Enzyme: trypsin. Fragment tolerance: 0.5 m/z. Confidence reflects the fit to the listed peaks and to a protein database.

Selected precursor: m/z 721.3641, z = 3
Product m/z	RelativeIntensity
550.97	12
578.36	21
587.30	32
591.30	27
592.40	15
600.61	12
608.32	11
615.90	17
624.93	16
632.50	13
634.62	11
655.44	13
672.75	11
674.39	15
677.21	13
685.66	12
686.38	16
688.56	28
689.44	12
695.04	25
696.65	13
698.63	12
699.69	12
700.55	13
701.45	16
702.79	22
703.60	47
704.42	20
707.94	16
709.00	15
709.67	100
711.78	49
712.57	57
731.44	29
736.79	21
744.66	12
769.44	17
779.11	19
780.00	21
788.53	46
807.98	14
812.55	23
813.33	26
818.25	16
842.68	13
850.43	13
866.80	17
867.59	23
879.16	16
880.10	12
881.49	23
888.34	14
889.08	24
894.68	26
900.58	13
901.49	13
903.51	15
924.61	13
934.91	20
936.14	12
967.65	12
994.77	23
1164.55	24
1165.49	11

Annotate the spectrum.
y5	587.30
y6	674.39
y7	731.44
y8	818.25
y17^2+	903.51
y18^2+	967.65
b6	655.44
b8	881.49
b11^2+	615.90
b12^2+	672.75
b15^2+	788.53
b19^2+	994.77
b17^2+ or y17-H2O^2+	894.68

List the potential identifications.
DLKPSNILYADNSGSPDSLR
Match confidence: firm

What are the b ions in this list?
b6, b8, b11, b12, b15 and b19.

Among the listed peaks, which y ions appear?
y5, y6, y7, y8, y17 and y18.